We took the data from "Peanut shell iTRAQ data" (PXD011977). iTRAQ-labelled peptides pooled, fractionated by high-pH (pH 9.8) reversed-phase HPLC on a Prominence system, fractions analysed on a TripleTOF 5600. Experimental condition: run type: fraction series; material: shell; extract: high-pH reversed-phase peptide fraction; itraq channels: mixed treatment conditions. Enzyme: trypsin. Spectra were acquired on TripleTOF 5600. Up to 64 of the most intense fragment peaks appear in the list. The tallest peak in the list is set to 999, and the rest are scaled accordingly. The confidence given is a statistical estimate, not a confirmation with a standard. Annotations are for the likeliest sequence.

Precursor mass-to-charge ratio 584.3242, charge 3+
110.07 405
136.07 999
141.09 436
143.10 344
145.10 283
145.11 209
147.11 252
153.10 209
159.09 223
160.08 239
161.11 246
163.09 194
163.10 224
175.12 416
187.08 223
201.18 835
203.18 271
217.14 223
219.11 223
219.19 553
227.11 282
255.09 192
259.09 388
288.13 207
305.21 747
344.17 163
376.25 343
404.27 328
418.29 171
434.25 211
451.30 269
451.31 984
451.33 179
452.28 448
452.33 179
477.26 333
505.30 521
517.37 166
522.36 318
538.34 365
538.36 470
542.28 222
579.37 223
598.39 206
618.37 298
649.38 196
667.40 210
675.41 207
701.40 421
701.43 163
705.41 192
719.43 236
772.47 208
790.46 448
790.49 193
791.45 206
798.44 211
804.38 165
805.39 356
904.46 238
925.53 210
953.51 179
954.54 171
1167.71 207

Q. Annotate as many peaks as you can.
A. {"451.31": "y1 +K[+304.2054]", "538.36": "y2 +S", "667.40": "y3 +E", "798.44": "y4 +M", "376.25": "b1 +[+304.2054]-A", "505.30": "b2 +E", "618.37": "b3 +L", "719.43": "b4 +T", "790.46": "b5 +A", "953.51": "b6 +Y", "649.38": "y3-H2O", "701.40": "b4-H2O", "925.53": "a6"}

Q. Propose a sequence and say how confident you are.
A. [+304.2054]-AELTAYMESK[+304.2054]
Assignment confidence: almost certain, 99%
Runners-up: -

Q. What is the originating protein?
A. Protein WEAK CHLOROPLAST MOVEMENT UNDER BLUE LIGHT 1 (Ahy_A08g037902, A0A445BS41), residues 555 to 564 (not unique: other genes encoding it, 1).

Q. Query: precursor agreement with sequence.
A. The calculated value is m/z 584.3217, and the resulting error is +4.3 ppm.

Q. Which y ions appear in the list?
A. y1, y2, y3 and y4.